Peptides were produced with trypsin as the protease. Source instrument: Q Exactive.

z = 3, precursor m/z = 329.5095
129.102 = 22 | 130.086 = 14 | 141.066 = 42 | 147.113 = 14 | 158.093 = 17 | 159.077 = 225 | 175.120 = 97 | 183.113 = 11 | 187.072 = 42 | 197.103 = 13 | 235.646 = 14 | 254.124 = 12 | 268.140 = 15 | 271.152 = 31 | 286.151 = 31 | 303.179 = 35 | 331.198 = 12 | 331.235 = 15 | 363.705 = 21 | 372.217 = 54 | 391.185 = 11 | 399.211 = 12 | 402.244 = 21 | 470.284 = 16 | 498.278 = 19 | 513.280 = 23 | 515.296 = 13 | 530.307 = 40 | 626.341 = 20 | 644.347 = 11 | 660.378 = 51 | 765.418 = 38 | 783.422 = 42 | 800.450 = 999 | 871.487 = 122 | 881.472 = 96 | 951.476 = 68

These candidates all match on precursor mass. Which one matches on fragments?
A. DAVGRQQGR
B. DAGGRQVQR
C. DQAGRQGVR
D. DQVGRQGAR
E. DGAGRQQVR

B, sequence DAGGRQVQR.

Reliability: 0.99
Assigned peaks: 800.450: y7, 159.077: a2, 871.487: y8, 175.120: y1, 372.217: y6++, 187.072: b2, 783.422: y7-NH3, 530.307: y4, 303.179: y2, 271.152: internal GGR, 286.151: y2-NH3, 513.280: y4-NH3, 402.244: y3, 363.705: y6-NH3++, 158.093: y1-NH3, 399.211: internal GGRQ